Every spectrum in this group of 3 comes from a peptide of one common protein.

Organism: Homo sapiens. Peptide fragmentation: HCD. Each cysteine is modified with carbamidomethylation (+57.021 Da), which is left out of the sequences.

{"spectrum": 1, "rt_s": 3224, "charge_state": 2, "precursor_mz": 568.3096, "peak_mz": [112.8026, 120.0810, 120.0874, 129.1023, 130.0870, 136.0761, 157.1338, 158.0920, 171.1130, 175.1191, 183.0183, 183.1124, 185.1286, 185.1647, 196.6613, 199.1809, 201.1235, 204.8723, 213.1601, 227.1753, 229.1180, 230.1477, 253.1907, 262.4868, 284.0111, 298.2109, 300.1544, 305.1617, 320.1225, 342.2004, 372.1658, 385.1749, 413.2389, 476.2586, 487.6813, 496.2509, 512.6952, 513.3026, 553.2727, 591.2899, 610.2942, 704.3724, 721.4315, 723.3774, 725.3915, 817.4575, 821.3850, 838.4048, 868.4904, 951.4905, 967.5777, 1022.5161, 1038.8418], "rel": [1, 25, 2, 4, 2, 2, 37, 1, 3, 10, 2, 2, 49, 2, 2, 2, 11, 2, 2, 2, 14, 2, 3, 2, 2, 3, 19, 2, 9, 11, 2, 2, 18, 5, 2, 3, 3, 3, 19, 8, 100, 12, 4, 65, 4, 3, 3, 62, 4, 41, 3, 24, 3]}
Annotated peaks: 120.0810 (imm(F)); 157.1338 (a2); 158.0920 (y1-NH3); 171.1130 (internal LG); 175.1191 (y1); 185.1286 (b2); 201.1235 (internal LD-CO); 229.1180 (internal LD); 298.2109 (b3); 300.1544 (internal ALD); 305.1617 (y2-NH3); 342.2004 (internal LDL); 413.2389 (b4); 496.2509 (y4); 553.2727 (y5); 610.2942 (y6); 723.3774 (y7); 821.3850 (y8-NH3); 838.4048 (y8); 951.4905 (y9)
Best hit: IALDLGGSSFR 99%

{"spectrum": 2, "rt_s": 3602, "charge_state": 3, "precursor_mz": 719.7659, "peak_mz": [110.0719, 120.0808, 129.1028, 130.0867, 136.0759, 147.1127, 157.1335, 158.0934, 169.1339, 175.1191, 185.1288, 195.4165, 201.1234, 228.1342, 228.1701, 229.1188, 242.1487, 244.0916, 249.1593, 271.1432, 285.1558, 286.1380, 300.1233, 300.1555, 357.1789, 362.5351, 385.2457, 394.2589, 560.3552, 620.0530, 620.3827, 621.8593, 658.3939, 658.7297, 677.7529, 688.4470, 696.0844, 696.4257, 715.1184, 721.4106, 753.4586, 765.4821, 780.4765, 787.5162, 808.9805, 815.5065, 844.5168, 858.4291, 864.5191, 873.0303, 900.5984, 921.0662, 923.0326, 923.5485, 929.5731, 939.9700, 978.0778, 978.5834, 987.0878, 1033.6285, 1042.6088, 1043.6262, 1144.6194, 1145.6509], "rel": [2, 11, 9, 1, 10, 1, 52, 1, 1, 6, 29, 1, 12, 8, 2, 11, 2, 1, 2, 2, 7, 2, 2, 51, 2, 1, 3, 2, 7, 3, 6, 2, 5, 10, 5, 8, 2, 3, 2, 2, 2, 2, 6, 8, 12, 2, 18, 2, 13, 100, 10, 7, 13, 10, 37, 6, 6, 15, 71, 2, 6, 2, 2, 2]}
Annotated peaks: 120.0808 (imm(F)); 129.1028 (y1-H2O); 130.0867 (y1-NH3); 147.1127 (y1); 157.1335 (a2); 185.1288 (b2); 201.1234 (internal LD-CO); 228.1342 (internal LGG); 228.1701 (internal VK); 229.1188 (internal LD); 286.1380 (internal DLG); 300.1555 (b3); 394.2589 (y7++); 560.3552 (y5); 620.0530 (y17+++); 620.3827 (y17+++ isotope); 658.3939 (y18+++); 658.7297 (y18+++ isotope); 688.4470 (y6); 696.0844 (y19+++); 765.4821 (y13++); 787.5162 (y7); 844.5168 (y15++); 864.5191 (y16-NH3++); 873.0303 (y16++); 900.5984 (y8); 921.0662 (y17-NH3++); 929.5731 (y17++); 978.0778 (y18-H2O++); 987.0878 (y18++); 1043.6262 (y19++); 1144.6194 (b11)
Best hit: ALDLGGTNFRVLLVKIRSGK 99%

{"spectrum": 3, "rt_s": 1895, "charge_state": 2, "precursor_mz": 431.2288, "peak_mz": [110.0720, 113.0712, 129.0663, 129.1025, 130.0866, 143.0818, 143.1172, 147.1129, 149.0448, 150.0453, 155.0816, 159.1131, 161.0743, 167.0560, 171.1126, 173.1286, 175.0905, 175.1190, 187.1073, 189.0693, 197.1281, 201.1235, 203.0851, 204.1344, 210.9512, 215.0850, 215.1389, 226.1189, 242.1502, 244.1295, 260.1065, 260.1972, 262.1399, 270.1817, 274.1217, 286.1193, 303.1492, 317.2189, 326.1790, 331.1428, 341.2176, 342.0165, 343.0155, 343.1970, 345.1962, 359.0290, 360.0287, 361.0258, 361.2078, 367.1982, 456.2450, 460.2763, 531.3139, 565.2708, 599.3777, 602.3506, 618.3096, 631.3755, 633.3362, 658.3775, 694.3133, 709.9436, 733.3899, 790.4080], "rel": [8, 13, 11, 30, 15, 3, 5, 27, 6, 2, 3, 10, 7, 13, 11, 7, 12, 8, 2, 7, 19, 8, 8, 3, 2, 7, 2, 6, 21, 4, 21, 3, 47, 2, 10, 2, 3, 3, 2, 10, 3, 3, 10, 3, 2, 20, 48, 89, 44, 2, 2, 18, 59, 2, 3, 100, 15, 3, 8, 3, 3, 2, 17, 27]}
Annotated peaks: 129.0663 (b2); 129.1025 (y1-H2O); 130.0866 (y1-NH3); 143.0818 (internal AA); 143.1172 (internal AV-CO); 147.1129 (y1); 161.0743 (internal GM-CO); 171.1126 (internal AV); 175.0905 (internal MA-CO); 189.0693 (internal GM); 203.0851 (internal MA); 242.1502 (internal AAV); 244.1295 (y2-H2O); 260.1065 (b3); 262.1399 (y2); 270.1817 (internal AVV); 274.1217 (internal MAA); 303.1492 (a4); 331.1428 (b4); 341.2176 (internal AAVV); 343.1970 (y3-H2O); 361.2078 (y3); 367.1982 (y7++); 460.2763 (y4); 531.3139 (y5); 602.3506 (y6); 733.3899 (y7); 790.4080 (y8)
Best hit: AGMAAVVDK 99%

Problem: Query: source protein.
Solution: Hexokinase-1 (HK1, P19367).

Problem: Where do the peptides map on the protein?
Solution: IALDLGGSSFR (81-91), ALDLGGTNFRVLLVKIRSGK (530-549), AGMAAVVDK (836-844).

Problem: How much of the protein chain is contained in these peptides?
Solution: That is 40 of 917 residues, so 4%.